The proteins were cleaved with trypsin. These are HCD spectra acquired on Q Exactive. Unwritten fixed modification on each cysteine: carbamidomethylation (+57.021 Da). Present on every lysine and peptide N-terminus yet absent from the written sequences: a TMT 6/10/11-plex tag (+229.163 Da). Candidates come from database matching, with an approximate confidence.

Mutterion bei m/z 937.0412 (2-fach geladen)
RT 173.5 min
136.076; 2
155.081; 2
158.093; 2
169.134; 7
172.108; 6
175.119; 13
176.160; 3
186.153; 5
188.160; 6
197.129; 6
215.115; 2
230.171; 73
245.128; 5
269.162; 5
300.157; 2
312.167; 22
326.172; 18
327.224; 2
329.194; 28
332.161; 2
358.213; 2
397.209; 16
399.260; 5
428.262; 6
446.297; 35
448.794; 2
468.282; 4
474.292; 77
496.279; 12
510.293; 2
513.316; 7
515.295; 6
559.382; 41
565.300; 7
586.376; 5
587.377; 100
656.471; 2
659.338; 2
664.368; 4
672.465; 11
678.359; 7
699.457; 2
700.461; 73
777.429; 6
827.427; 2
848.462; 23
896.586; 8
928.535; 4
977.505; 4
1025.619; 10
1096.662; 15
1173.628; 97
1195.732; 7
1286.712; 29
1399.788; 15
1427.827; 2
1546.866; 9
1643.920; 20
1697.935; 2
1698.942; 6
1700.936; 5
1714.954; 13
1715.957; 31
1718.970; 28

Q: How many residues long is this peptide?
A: 15 residues.

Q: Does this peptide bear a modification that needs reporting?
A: No modifications to list.

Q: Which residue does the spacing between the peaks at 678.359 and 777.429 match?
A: Delta = 99.070; match: valine (V) (residue mass 99.068).

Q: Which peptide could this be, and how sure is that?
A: PFLLPVEAVYSVPGR
Estimated confidence: confident
Could also be: none

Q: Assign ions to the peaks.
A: 175.12 [y1 +R], 329.19 [y3 +PG], 428.26 [y4 +V], 515.30 [y5 +S], 678.36 [y6 +Y], 777.43 [y7 +V], 848.46 [y8 +A], 977.51 [y9 +E], 1173.63 [y11 +PV], 1286.71 [y12 +L], 1399.79 [y13 +L], 1546.87 [y14 +F], 327.22 [b1 +P], 474.29 [b2 +F], 587.38 [b3 +L], 700.46 [b4 +L], 896.59 [b6 +PV], 1025.62 [b7 +E], 1096.66 [b8 +A], 1195.73 [b9 +V], 158.09 [y1-NH3], 215.12 [y2-NH3], 312.17 [y3-NH3], 1427.83 [b11-H2O], 446.30 [a2], 559.38 [a3], 672.47 [a4], 928.54 [precursor-NH3++], 155.08 [internal PG], 169.13 [internal PV-CO], 197.13 [internal PV], 300.16 [internal VEA], 326.17 [internal PVE], 397.21 [internal PVEA], 496.28 [internal PVEAV], 659.34 [internal PVEAVY], 136.08 [imm. Y], 230.17 [intact tag]

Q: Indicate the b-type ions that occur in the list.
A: b1, b2, b3, b4, b6, b7, b8 and b9.